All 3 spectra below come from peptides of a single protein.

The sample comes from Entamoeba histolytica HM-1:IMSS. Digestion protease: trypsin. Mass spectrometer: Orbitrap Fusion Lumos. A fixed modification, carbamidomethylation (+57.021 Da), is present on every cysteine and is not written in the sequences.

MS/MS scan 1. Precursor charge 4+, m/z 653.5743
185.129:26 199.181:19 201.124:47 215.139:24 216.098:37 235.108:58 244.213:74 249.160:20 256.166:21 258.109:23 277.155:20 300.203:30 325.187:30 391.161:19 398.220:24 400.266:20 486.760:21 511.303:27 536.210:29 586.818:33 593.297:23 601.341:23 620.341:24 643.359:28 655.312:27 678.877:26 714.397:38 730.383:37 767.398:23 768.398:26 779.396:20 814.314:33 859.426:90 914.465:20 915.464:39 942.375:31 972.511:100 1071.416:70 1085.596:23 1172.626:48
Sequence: TAHNCTEQEIAALSIIEESNPKR (confidence 99%)
Peak labels: 972.511 [y8] | 859.426 [y7] | 1071.416 [b9] | 1172.626 [y10] | 201.124 [int. LS] | 714.397 [y13++] | 730.383 [y6] | 586.818 [y10++] | 814.314 [b7] | 942.375 [b8] | 536.210 [b9++] | 643.359 [y11++] | 678.877 [y12++] | 185.129 [int. IA] | 258.109 [int. EQ] | 1085.596 [y9] | 601.341 [y5] | 256.166 [int. IAA] | 486.760 [y8++] | 400.266 [y3]

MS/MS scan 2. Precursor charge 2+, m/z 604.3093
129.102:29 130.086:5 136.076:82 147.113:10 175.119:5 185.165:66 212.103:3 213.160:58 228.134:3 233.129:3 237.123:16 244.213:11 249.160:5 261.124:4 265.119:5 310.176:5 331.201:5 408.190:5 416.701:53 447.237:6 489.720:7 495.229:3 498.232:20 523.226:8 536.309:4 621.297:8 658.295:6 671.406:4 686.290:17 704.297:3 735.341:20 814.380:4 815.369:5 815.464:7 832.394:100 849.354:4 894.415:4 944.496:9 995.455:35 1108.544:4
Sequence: VLYPNSSHYK (confidence 99%)
Peak labels: 832.394 [y7] | 136.076 [imm Y] | 185.165 [a2] | 213.160 [b2] | 416.701 [y7++] | 995.455 [y8] | 129.102 [y1-H2O] | 498.232 [y8++] | 735.341 [y6] | 686.290 [int. PNSSHY] | 147.113 [y1] | 621.297 [y5] | 523.226 [int. PNSSH] | 489.720 [y8-NH3++] | 447.237 [y3] | 408.190 [y7-NH3++] | 815.369 [y7-NH3] | 130.086 [y1-NH3] | 310.176 [y2] | 814.380 [y7-H2O] | 1108.544 [y9] | 261.124 [int. YP] | 233.129 [int. YP-CO] | 212.103 [int. PN]

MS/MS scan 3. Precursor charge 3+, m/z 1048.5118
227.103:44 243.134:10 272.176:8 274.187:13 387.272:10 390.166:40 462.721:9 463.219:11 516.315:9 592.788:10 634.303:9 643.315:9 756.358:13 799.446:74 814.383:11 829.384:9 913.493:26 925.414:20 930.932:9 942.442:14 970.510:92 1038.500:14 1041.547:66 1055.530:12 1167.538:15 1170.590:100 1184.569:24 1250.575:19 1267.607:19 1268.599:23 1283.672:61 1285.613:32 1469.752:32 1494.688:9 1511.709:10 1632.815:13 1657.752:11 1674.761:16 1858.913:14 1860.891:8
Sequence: QQISHGYQIETPEYWLEAGNPWEIVR (confidence 99%)
Peak labels: 1170.590 [y10] | 970.510 [y8] | 799.446 [y6] | 1041.547 [y9] | 1283.672 [y11] | 227.103 [int. PE] | 390.166 [int. PEY] | 1469.752 [y12] | 1285.613 [b11] | 913.493 [y7] | 1184.569 [b10] | 1268.599 [b11-NH3] | 925.414 [b8-NH3] | 1267.607 [b11-H2O] | 1674.761 [b14] | 1167.538 [b10-NH3] | 942.442 [b8] | 1858.913 [y15] | 1038.500 [b9-NH3] | 756.358 [b13++] | 274.187 [y2] | 1632.815 [y13] | 1055.530 [b9] | 1657.752 [b14-NH3] | 814.383 [b7] | 387.272 [y3] | 243.134 [int. IE] | 592.788 [b10++] | 1511.709 [b13] | 516.315 [y4] | 462.721 [b8-H2O++] | 930.932 [b15++] | 643.315 [b11++] | 1494.688 [b13-NH3] | 829.384 [b14-NH3++]

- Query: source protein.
  Alpha-1,4 glucan phosphorylase (EHI_096830, C4LWJ2).

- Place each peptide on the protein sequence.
  QQISHGYQIETPEYWLEAGNPWEIVR (203-228), VLYPNSSHYK (318-327), TAHNCTEQEIAALSIIEESNPKR (448-470).

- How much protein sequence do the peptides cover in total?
  That is 59 of 884 residues, so 7%.